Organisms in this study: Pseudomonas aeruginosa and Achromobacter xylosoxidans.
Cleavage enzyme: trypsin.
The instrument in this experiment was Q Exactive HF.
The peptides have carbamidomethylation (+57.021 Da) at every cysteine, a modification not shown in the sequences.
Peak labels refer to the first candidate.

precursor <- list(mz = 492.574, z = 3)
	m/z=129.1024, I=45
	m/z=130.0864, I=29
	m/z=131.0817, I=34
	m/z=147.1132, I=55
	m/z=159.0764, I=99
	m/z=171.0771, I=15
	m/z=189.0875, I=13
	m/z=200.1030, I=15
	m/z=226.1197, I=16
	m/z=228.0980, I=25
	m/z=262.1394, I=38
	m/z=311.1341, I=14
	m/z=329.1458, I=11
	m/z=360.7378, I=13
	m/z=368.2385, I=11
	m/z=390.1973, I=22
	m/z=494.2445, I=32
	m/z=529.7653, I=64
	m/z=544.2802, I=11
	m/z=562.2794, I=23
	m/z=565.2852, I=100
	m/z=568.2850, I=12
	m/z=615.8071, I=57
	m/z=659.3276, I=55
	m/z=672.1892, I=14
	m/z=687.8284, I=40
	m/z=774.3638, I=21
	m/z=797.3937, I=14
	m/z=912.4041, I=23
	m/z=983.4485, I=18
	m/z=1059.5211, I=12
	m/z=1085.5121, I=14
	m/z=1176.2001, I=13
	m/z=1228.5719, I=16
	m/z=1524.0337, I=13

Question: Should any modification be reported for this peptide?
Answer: No modifications to list.

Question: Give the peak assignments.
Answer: 147.1132 [y1+] | 262.1394 [y2+] | 390.1973 [y4+] | 562.2794 [y6+] | 774.3638 [y8+] | 494.2445 [y10++] | 529.7653 [y11++] | 565.2852 [y12++] | 615.8071 [y13++] | 659.3276 [y14++] | 687.8284 [y15++] | 159.0764 [b2+] | 129.1024 [y1-H2O+] | 130.0864 [y1-NH3+] | 544.2802 [y6-H2O+] | 228.0980 [b3-H2O+] | 329.1458 [b4-H2O+] | 131.0817 [a2+] | 171.0771 [int. ST-H2O] | 189.0875 [int. ST] | 200.1030 [int. AAG]

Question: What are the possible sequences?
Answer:
- TGSTAAGRPDATGADK, very strong, 99%

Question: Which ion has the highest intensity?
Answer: The signal at m/z 565.2852 is annotated y12++: the last 12 residues (AAGRPDATGADK), charge 2+.

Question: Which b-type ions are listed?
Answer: b2.